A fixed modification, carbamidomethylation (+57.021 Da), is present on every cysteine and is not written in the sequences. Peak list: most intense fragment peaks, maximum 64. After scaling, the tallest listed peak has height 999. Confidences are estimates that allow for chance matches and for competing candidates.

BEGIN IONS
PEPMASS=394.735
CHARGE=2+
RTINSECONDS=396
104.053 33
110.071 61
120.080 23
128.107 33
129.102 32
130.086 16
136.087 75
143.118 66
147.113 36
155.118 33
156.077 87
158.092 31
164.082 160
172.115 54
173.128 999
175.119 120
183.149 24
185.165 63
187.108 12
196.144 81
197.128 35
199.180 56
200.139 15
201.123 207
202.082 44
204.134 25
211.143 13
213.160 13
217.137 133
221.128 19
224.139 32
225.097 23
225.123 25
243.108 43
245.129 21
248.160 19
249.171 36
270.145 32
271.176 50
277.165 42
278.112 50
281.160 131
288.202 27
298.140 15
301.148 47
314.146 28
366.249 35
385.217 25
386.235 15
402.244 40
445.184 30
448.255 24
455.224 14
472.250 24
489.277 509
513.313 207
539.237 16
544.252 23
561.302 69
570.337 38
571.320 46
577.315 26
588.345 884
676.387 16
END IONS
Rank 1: SLVSNLR
Match confidence: 98%
Other contenders: none
Modifications: none
Molecular formula: C33H61N11O11
Order not fixed by the main ion series: S1-L2
Labelled peaks:
175.12  y1
288.20  y2
402.24  y3
489.28  y4
588.35  y5
201.12  b2
158.09  y1-NH3
271.18  y2-NH3
385.22  y3-NH3
472.25  y4-NH3
570.34  y5-H2O
571.32  y5-NH3
173.13  a2
185.17  internal-LV-CO
187.11  internal-VS
202.08  internal-SN
213.16  internal-LV
301.15  internal-VSN

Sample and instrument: Experimental condition: material: cells. Digestion of the proteins employed trypsin. Instrument: Orbitrap Fusion Lumos.